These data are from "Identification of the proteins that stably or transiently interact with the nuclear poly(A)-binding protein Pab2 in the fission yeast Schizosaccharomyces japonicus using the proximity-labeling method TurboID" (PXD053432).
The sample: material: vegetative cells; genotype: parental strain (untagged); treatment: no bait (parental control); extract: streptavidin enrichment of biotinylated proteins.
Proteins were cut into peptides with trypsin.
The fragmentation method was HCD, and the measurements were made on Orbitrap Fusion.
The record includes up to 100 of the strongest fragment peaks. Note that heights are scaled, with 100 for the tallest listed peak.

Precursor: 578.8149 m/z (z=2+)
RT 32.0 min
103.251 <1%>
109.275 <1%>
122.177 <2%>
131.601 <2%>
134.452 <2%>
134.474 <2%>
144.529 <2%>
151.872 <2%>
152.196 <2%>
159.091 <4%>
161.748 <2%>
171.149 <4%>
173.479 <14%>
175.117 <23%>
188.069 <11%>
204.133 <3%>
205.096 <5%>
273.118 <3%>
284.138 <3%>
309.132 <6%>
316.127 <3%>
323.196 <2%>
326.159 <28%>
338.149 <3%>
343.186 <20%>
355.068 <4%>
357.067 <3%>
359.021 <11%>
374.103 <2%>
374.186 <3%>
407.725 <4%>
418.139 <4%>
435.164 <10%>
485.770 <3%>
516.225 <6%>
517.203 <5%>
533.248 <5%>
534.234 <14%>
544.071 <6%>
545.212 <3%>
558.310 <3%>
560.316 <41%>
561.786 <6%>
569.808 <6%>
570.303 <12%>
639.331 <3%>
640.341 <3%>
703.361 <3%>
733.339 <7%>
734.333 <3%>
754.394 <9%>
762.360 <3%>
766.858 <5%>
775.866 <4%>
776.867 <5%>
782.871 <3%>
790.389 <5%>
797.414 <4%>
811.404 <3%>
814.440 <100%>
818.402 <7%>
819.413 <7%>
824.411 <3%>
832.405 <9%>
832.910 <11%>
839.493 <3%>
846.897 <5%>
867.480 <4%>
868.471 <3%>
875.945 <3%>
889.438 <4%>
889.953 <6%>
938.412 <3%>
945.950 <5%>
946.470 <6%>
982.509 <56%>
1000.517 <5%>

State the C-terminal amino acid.
Arginine [R].

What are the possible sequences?
WRPTVNLDR [0.95]

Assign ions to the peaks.
159.091 imm. W; 175.117 y1; 273.118 y2-17; 326.159 b2-17; 343.186 b2; 407.725 y7^2; 485.770 y8^2; 569.808 precursor-18^2; 570.303 precursor-17^2; 754.394 b6; 797.414 y7-17; 814.440 y7; 867.480 b7; 982.509 b8